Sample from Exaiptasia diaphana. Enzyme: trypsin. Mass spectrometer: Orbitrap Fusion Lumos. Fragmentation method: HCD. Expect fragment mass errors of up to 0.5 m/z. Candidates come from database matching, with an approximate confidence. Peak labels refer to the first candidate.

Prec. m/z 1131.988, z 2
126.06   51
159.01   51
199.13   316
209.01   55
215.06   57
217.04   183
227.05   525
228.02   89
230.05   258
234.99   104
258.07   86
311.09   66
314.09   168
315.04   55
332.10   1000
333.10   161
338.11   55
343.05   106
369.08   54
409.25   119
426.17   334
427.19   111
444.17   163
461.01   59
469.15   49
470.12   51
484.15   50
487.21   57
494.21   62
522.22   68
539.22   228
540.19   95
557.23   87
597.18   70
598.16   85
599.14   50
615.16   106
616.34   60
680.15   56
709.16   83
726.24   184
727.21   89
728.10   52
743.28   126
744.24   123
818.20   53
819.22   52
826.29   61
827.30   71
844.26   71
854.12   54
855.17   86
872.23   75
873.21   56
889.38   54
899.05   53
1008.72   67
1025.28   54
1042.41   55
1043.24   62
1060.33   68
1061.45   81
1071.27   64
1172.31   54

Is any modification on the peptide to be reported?
No, nothing to report.

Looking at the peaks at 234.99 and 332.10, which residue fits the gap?
Peak-to-peak difference 97.11; matches proline (P), residue mass 97.05.

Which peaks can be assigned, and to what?
y2 +ES 234.99, y3 +P 332.10, y4 +E 461.01, y7 +DNQ 818.20, b2 +DN 230.05, b3 +L 343.05, b4 +T 444.17, b5 +L 557.23, b6 +W 743.28, b7 +T 844.26, b9 +SE 1060.33, y2-H2O 217.04, y3-H2O 314.09, b4-H2O 426.17, b5-H2O 539.22, b6-NH3 726.24, b7-H2O 826.29, b7-NH3 827.30, b9-H2O 1042.41, immonium W 159.01, b6-NH3 13C 727.21

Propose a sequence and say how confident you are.
DNLTLWTSEQEQDNQEPES
Conf.: 0.99

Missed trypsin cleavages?
Missed sites: 0.

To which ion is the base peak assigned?
m/z 332.10 corresponds to y3, i.e. the last 3 residues (PES), charge 1+.

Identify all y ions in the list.
y2, y3, y4 and y7.